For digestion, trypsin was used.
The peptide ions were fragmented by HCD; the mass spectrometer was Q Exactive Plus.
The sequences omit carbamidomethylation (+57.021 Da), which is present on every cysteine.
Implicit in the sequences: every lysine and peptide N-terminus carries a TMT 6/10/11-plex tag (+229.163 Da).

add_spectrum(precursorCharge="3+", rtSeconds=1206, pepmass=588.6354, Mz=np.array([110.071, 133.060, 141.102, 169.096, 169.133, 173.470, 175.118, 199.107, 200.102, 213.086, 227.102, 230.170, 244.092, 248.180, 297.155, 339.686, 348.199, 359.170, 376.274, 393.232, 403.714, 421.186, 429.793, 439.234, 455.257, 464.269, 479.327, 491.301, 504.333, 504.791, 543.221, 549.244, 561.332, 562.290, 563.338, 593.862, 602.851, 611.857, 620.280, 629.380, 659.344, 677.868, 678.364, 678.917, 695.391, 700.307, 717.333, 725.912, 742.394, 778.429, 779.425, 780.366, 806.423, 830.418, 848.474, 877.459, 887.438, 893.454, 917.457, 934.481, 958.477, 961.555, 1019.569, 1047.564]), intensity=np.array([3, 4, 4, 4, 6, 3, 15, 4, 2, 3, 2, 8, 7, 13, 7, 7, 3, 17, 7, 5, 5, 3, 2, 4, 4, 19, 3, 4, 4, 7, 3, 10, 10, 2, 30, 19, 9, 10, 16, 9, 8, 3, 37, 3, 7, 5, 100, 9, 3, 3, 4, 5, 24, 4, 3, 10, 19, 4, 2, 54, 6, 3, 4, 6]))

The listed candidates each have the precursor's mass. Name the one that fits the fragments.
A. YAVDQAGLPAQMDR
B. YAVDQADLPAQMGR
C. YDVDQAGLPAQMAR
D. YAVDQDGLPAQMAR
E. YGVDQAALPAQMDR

A - YAVDQAGLPAQMDR. Count the b and y ions that match: 17 for A, 9 for B, 2 for C, 7 for D and 10 for E.

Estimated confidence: near certain, 99%
Ion assignments: 141.102 int PA-28, 169.096 int PA, 175.118 y1, 200.102 int QA, 230.170 intact tag, 244.092 int DQ, 297.155 int PAQ, 359.170 y6^2, 393.232 b1, 421.186 y3, 464.269 b2, 543.221 int PAQMD, 549.244 y4, 563.338 b3, 620.280 y5, 678.364 b4, 700.307 y6-17, 717.333 y6, 778.429 a5, 806.423 b5, 830.418 y7, 877.459 b6, 887.438 y8, 917.457 b7-17, 934.481 b7, 958.477 y9, 1019.569 a8, 1047.564 b8
Another precursor seems to contribute: FETLQLHAGQEPDPTTNAR (4+, m/z 589.30): 562.290 y5, 659.344 y6, 848.474 b5, 961.555 b6